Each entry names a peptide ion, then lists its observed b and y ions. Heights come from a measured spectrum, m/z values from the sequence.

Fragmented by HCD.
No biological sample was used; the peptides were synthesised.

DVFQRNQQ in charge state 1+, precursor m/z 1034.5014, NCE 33
• (215.103, 9) (b2)
• (362.171, 11) (b3)
• (389.178, 10) (y3)
• (490.230, 6) (b4)
• (545.279, 8) (y4)
• (646.331, 26) (b5)
• (673.338, 4) (y5)
• (760.374, 16) (b6)
• (820.406, 6) (y6)
• (888.432, 18) (b7)
• (919.474, 100) (y7)

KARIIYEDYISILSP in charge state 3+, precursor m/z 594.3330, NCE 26
• (116.071, 100) (y1)
• (203.103, 68) (y2)
• (495.274, 5) (b8^2)
• (576.806, 12) (b9^2)
• (633.348, 18) (b10^2)
• (676.864, 59) (b11^2)
• (733.406, 53) (b12^2)
• (789.948, 36) (b13^2)
• (833.464, 29) (b14^2)
• (874.515, 3) (b7)
• (989.541, 3) (b8)
• (1152.605, 3) (b9)
• (1265.689, 3) (b10)

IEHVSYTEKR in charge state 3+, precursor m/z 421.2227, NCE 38
• (175.119, 91) (y1)
• (240.134, 14) (b4^2)
• (243.134, 6) (b2)
• (267.156, 8) (y4^2)
• (303.214, 79) (y2)
• (348.687, 4) (y5^2)
• (380.193, 26) (b3)
• (392.203, 9) (y6^2)
• (432.257, 44) (y3)
• (441.738, 4) (y7^2)
• (479.261, 4) (b4)
• (510.267, 7) (y8^2)
• (533.304, 52) (y4)
• (566.293, 4) (b5)
• (696.367, 25) (y5)
• (783.400, 100) (y6)
• (882.468, 47) (y7)

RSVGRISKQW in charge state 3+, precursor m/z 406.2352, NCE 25
• (205.097, 28) (y1)
• (278.669, 7) (b5^2)
• (333.156, 3) (y2)
• (335.211, 1) (b6^2)
• (378.727, 7) (b7^2)
• (400.230, 17) (b4)
• (442.775, 68) (b8^2)
• (506.804, 100) (b9^2)
• (530.799, 2) (y9^2)
• (548.283, 2) (y4)
• (661.367, 2) (y5)

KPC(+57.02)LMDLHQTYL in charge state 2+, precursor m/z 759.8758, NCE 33
• (132.102, 5) (y1)
• (226.155, 36) (b2)
• (295.165, 23) (y2)
• (386.186, 8) (b3)
• (396.213, 2) (y3)
• (498.244, 86) (b8^2)
• (499.270, 10) (b4)
• (524.271, 6) (y4)
• (562.273, 100) (b9^2)
• (567.287, 3) (y9^2)
• (612.797, 58) (b10^2)
• (630.310, 11) (b5)
• (661.330, 17) (y5)
• (694.328, 10) (b11^2)
• (695.828, 5) (y11^2)
• (745.337, 50) (b6)
• (774.414, 9) (y6)
• (858.421, 71) (b7)
• (889.441, 4) (y7)
• (995.480, 53) (b8)
• (1020.482, 5) (y8)
• (1123.539, 7) (b9)
• (1133.566, 3) (y9)
• (1224.586, 2) (b10)
• (1293.597, 4) (y10)
• (1390.649, 4) (y11)

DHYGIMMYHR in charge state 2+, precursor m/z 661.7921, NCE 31
• (175.119, 15) (y1)
• (253.093, 100) (b2)
• (312.178, 4) (y2)
• (416.156, 20) (b3)
• (473.178, 8) (b4)
• (475.241, 4) (y3)
• (586.262, 3) (b5)
• (604.279, 1) (y9^2)
• (606.282, 5) (y4)
• (717.302, 1) (b6)
• (737.322, 11) (y5)
• (850.406, 3) (y6)
• (907.428, 22) (y7)
• (1070.491, 14) (y8)

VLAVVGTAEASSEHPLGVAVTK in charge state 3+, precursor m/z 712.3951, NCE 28
• (147.113, 6) (y1)
• (213.160, 46) (b2)
• (248.160, 10) (y2)
• (284.197, 72) (b3)
• (347.229, 3) (y3)
• (383.265, 41) (b4)
• (418.266, 7) (y4)
• (482.334, 9) (b5)
• (569.317, 3) (y11^2)
• (574.356, 4) (y6)
• (612.833, 5) (y12^2)
• (648.351, 7) (y13^2)
• (712.873, 100) (y14^2)
• (748.391, 17) (y15^2)
• (784.493, 17) (y8)
• (798.915, 20) (y16^2)
• (827.426, 96) (y17^2)
• (876.960, 76) (y18^2)
• (921.552, 8) (y9)
• (926.494, 23) (y19^2)
• (962.013, 47) (y20^2)
• (1137.626, 6) (y11)
• (1224.658, 5) (y12)
• (1295.695, 4) (y13)

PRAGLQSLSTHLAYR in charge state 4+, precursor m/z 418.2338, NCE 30
• (175.119, 28) (y1)
• (191.614, 9) (b4^2)
• (248.156, 2) (b5^2)
• (254.161, 14) (b2)
• (312.185, 5) (b6^2)
• (330.185, 45) (y5^2)
• (338.182, 18) (y2)
• (380.709, 15) (y6^2)
• (382.220, 100) (b4)
• (409.219, 38) (y3)
• (424.225, 56) (y7^2)
• (430.238, 3) (y11^3)
• (480.767, 18) (y8^2)
• (495.304, 71) (b5)
• (506.283, 3) (b10^2)
• (522.303, 74) (y4)
• (524.283, 40) (y9^2)
• (623.362, 16) (b6)
• (659.362, 39) (y5)
• (710.394, 4) (b7)
• (760.410, 15) (y6)
• (847.442, 40) (y7)
• (960.526, 3) (y8)

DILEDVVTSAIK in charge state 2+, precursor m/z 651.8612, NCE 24
• (147.113, 10) (y1)
• (229.118, 92) (b2)
• (260.197, 11) (y2)
• (331.234, 12) (y3)
• (342.202, 36) (b3)
• (418.266, 13) (y4)
• (471.245, 11) (b4)
• (519.314, 27) (y5)
• (537.806, 58) (y10^2)
• (586.272, 9) (b5)
• (618.382, 36) (y6)
• (685.340, 13) (b6)
• (717.451, 20) (y7)
• (784.409, 7) (b7)
• (832.477, 77) (y8)
• (885.456, 2) (b8)
• (961.520, 100) (y9)
• (1043.526, 6) (b10)
• (1074.604, 89) (y10)
• (1156.610, 2) (b11)